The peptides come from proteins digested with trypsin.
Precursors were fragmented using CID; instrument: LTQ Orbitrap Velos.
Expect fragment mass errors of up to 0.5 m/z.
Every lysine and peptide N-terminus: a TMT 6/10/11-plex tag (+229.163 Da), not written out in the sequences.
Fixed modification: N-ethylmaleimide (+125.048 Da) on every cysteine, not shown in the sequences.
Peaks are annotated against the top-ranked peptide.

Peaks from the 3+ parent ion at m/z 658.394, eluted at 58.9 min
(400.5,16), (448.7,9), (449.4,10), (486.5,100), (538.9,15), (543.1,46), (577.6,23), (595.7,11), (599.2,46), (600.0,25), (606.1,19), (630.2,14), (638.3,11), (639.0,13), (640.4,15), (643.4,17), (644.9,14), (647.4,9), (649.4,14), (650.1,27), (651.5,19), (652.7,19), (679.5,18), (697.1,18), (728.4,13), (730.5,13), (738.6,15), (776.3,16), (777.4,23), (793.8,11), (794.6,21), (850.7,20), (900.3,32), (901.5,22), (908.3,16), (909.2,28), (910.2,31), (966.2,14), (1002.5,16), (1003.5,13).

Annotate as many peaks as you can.
776.3 y6, 1002.5 y8 +LI, 400.5 b3²⁺ +KVL, 486.5 b5²⁺ +GD, 543.1 b6²⁺ +L, 599.2 b7²⁺ +I, 900.3 b12²⁺, 652.7 p-H2O³⁺, 1003.5 y8 13C

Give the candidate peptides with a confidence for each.
1. KVLGDLIFNQPDR	99%

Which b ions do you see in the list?
b3, b5, b6, b7 and b12.

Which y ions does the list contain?
y6 and y8.